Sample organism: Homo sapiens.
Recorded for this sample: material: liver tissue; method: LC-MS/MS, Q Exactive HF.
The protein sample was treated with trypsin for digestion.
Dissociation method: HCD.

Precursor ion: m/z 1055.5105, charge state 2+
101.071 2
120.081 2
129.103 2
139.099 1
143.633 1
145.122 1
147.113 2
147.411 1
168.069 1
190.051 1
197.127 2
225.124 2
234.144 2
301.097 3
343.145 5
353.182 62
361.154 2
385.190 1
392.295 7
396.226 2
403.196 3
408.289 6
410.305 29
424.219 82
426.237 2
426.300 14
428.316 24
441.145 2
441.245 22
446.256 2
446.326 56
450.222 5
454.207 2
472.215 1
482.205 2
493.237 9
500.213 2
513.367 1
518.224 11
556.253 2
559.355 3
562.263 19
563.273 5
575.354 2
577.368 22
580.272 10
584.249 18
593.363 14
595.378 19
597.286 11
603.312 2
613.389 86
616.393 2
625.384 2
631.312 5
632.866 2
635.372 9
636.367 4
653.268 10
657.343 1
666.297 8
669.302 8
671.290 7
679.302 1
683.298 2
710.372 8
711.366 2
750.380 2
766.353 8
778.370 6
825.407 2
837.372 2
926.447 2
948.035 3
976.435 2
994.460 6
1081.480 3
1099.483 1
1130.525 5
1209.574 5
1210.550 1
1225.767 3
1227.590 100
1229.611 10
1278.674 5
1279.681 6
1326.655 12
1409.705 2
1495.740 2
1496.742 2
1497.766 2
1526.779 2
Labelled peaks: 147.113 -> y1; 234.144 -> y2; 450.222 -> y4; 597.286 -> y5; 710.372 -> y6; 825.407 -> y7; 926.447 -> y8; 1130.525 -> y10; 1227.590 -> y11; 1326.655 -> y12; 1526.779 -> y14; 225.124 -> b2; 353.182 -> b3; 424.219 -> b4; 584.249 -> b5; 671.290 -> b6; 129.103 -> y1-H2O; 580.272 -> y5-NH3; 1209.574 -> y11-H2O; 1210.550 -> y11-NH3; 711.366 -> y13-H2O++; 653.268 -> b6-H2O; 766.353 -> b7-H2O; 1495.740 -> b14-H2O; 197.127 -> a2; 396.226 -> a4; 556.253 -> a5; 343.145 -> C(+57.02)SL-H2O internal; 361.154 -> C(+57.02)SL internal; 403.196 -> PGFT internal; 518.224 -> PGFTD internal; 631.312 -> PGFTDI internal; 101.071 -> imm. Q; 120.081 -> imm. F; 1496.742 -> b14-H2O M+1
Assignment: (-17.03)-QLQAC(+57.02)SLVPGFTDIFSESK
Estimated confidence: 0.99
Mods: cyclisation to pyroglutamate on the N-terminus and carbamidomethylation on C5 | Precursor mass error: -1.1 ppm | Backbone bonds with an ion: 15 of 18 | Source protein: Zinc finger ZZ-type and EF-hand domain-containing protein 1 (ZZEF1, O43149) | Position in protein: 158-176 | Organism: Homo sapiens | Order not shown by the fragments: Q1-L2, G10-F11, S16-E17